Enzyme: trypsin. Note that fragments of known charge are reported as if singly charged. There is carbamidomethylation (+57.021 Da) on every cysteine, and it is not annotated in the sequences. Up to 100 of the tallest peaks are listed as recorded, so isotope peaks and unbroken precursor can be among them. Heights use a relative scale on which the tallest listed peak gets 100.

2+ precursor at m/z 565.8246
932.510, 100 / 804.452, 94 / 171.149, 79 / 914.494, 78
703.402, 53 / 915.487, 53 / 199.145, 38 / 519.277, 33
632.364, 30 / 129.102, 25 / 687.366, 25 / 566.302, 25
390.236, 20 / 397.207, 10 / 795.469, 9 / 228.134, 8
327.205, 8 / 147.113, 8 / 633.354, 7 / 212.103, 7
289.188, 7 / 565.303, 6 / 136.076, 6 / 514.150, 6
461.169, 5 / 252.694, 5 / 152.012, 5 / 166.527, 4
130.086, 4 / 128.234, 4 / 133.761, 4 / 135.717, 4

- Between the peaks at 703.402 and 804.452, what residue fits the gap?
  The gap amounts to 101.050; the matching residue is threonine (T) at residue mass 101.048.

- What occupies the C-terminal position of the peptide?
  K (lysine).

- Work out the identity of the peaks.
  147.113 = y1 +K, 289.188 = y3 +AA, 390.236 = y4 +T, 519.277 = y5 +E, 632.364 = y6 +L, 703.402 = y7 +A, 804.452 = y8 +T, 932.510 = y9 +Q, 199.145 = b2 +VV, 327.205 = b3 +Q, 129.102 = y1-18, 130.086 = y1-17, 914.494 = y9-18, 171.149 = a2, 228.134 = internal-VQ

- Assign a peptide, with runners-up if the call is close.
  #1 VVQTALETAAK - 99%